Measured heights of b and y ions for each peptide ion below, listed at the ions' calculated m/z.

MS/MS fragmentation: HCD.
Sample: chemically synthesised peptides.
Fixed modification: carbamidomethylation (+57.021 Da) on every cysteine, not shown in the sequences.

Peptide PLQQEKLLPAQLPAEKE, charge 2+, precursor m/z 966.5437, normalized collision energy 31
211.144(90) b2; 276.155(220) y2; 339.203(200) b3; 405.198(90) y3; 467.261(130) b4; 476.235(40) y4; 573.288(1000) y5; 596.304(180) b5; 623.861(90) b11^2; 680.403(70) b12^2;
686.372(160) y6; 724.399(180) b6; 814.430(30) y7; 828.970(20) b15^2; 837.483(290) b7; 861.475(60) y15^2; 885.468(30) y8; 893.017(20) b16^2; 918.017(50) y16^2; 950.567(560) b8;
982.520(590) y9; 1047.620(30) b9; 1095.604(160) y10; 1118.657(40) b10; 1208.688(110) y11; 1246.715(110) b11; 1336.783(90) y12; 1359.799(240) b12; 1465.826(50) y13; 1527.889(20) b14;
1593.885(30) y14; 1656.932(20) b15

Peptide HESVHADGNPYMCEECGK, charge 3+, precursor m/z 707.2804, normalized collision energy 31
204.134(160) y2; 267.109(260) b2; 295.638(500) b5^2; 331.156(80) b6^2; 364.165(390) y3; 388.670(350) b7^2; 417.180(240) b8^2; 453.209(200) b4; 474.202(980) b9^2; 493.208(200) y4;
522.728(460) b10^2; 587.222(460) y9^2; 590.268(510) b5; 604.260(160) b11^2; 622.250(220) y5; 661.305(90) b6; 782.281(600) y6; 833.354(100) b8; 834.316(70) y14^2; 913.321(1000) y7;
947.397(570) b9; 1076.385(310) y8; 1173.437(540) y9; 1338.553(80) b12; 1344.502(80) y11

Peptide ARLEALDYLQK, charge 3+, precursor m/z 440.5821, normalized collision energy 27
147.113(50) y1; 228.146(30) b2; 235.640(20) b4^2; 271.158(30) b5^2; 275.171(110) y2; 276.163(40) y4^2; 327.700(10) b6^2; 333.676(20) y5^2; 341.230(30) b3; 385.214(10) b7^2;
388.255(160) y3; 390.219(20) y6^2; 470.272(280) b4; 541.309(1000) b5; 551.319(260) y4; 654.393(140) b6; 666.346(650) y5; 769.420(180) b7; 779.430(70) y6; 850.467(20) y7;
932.484(40) b8

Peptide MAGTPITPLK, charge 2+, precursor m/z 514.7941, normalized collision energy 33
147.113(270) y1; 203.085(470) b2; 260.106(220) b3; 260.197(140) y2; 334.721(190) y6^2; 357.250(930) y3; 361.154(90) b4; 385.245(20) y7^2; 458.297(330) y4; 571.381(50) y5;
668.434(1000) y6; 769.482(70) y7; 826.503(540) y8; 897.540(410) y9

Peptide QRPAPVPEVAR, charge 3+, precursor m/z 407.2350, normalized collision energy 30
175.119(100) y1; 227.132(40) b4^2; 246.156(30) y2; 275.658(460) b5^2; 285.167(60) b2; 286.164(430) y5^2; 325.193(10) b6^2; 345.224(220) y3; 382.220(30) b3; 453.257(960) b4;
474.267(260) y4; 550.310(20) b5; 571.320(1000) y5; 649.378(190) b6; 670.388(20) y6

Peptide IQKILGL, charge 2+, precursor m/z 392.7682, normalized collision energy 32
132.102(470) y1; 189.123(390) y2; 242.150(260) b2; 302.207(220) y3; 327.221(60) b6^2; 370.245(1000) b3; 415.292(90) y4; 483.329(420) b4; 543.386(660) y5; 653.434(370) b6;
671.445(360) y6

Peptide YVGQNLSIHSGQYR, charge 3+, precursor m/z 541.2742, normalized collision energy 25
263.139(120) b2; 374.180(10) y6^2; 474.238(20) y8^2; 523.262(10) y4; 530.780(20) y9^2; 587.802(70) y10^2; 610.294(40) y5; 651.831(20) y11^2; 680.342(1000) y12^2; 729.876(100) y13^2;
747.353(50) y6; 860.437(10) y7; 947.469(30) y8

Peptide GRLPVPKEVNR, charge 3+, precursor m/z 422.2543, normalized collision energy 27
175.119(40) y1; 212.637(50) b4^2; 214.130(30) b2; 262.171(10) b5^2; 289.162(40) y2; 310.698(40) b6^2; 323.188(40) y5^2; 327.214(400) b3; 371.714(760) y6^2; 388.230(170) y3;
424.267(40) b4; 439.266(70) b8^2; 469.775(10) y8^2; 488.801(10) b9^2; 517.273(640) y4; 523.335(1000) b5; 526.317(30) y9^2; 645.368(320) y5; 742.421(490) y6; 748.483(20) b7

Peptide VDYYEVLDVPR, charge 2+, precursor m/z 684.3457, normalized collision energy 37
175.119(220) y1; 215.103(350) b2; 272.172(490) y2; 371.240(1000) y3; 378.166(210) b3; 486.267(300) y4; 541.229(20) b4; 599.351(490) y5; 670.272(50) b5; 698.420(650) y6;
827.462(840) y7; 990.525(580) y8; 1153.589(220) y9; 1268.616(140) y10

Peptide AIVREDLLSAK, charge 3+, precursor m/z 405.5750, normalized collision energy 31
147.113(340) y1; 185.128(110) b2; 218.150(210) y2; 305.182(300) y3; 418.266(100) y4; 466.264(80) y8^2; 515.798(1000) y9^2; 531.350(70) y5; 572.340(180) y10^2; 646.377(20) y6;
684.367(270) b6; 775.420(30) y7; 797.452(90) b7; 997.568(30) b9